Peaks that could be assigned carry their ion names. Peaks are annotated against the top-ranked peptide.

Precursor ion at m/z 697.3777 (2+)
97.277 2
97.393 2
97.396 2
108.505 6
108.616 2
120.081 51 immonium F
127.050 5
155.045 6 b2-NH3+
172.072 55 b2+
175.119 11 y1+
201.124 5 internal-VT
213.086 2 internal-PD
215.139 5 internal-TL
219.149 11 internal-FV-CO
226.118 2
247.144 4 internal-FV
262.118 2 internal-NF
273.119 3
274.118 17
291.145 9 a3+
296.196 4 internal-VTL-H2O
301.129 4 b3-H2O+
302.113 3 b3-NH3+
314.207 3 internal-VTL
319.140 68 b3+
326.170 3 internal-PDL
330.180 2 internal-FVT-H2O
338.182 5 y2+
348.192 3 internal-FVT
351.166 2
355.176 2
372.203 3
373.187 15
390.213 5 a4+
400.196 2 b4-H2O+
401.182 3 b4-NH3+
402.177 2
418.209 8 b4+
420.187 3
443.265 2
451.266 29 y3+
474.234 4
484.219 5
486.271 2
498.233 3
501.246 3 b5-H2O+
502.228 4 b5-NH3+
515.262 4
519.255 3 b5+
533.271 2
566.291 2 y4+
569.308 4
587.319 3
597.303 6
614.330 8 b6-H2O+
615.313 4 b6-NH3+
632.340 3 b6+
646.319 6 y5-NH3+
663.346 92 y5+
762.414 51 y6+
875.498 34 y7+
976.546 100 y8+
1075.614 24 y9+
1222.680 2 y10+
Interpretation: GNFVTLVPDLYR
Estimated probability: 99%
Mods: none
Formula: C65H100N16O18
Precursor mass error: +0.5 ppm
Bonds covered: 10 of 11
Observed mass: 1392.741 Da

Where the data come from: The biological source of the sample is Porites lobata. Recorded for this sample: material: coral fragment; extract: host S9 post-mitochondrial protein fraction, tryptic digest. Digestion was done with trypsin. Instrument = Q Exactive; fragmentation = HCD.